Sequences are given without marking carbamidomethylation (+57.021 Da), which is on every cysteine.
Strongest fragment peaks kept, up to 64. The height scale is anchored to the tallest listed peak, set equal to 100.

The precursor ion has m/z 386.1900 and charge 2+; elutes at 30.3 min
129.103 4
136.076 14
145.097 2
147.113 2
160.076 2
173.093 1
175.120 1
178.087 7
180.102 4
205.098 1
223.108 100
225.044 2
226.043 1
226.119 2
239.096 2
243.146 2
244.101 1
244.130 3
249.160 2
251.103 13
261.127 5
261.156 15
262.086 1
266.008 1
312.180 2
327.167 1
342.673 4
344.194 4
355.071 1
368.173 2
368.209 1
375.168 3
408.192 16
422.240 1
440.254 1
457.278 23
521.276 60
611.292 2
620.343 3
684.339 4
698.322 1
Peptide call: SYLM[+15.9949]NK (prob. 0.99)
PTMs: oxidation on M4 | Calculated mass: 770.3633 Da | Mass error: +2.8 ppm | Intensity explained: 87% | Bonds covered: 5 of 5
Fragment assignments:
129.103 4 y1-H2O
136.076 14 Imm-Y
145.097 2 unknown
147.113 2 y1
160.076 2 unknown
173.093 1 unknown
175.120 1 unknown
178.087 7 unknown
180.102 4 unknown
205.098 1 unknown
223.108 100 a2
225.044 2 unknown
226.043 1 unknown
226.119 2 unknown
239.096 2 unknown
243.146 2 y2-H2O
244.101 1 unknown
244.130 3 y2-NH3
249.160 2 unknown
251.103 13 b2
261.127 5 int LM[+15.9949]
261.156 15 y2
262.086 1 int M[+15.9949]N
266.008 1 unknown
312.180 2 unknown
327.167 1 unknown
342.673 4 y5²⁺
344.194 4 y3-CH4SO
355.071 1 unknown
368.173 2 unknown
368.209 1 unknown
375.168 3 int LM[+15.9949]N
408.192 16 y3
422.240 1 unknown
440.254 1 unknown
457.278 23 y4-CH4SO
521.276 60 y4
611.292 2 unknown
620.343 3 y5-CH4SO
684.339 4 y5
698.322 1 unknown

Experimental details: Species of origin: Homo sapiens. Peptides were generated by digestion with trypsin. Precursors were fragmented using HCD.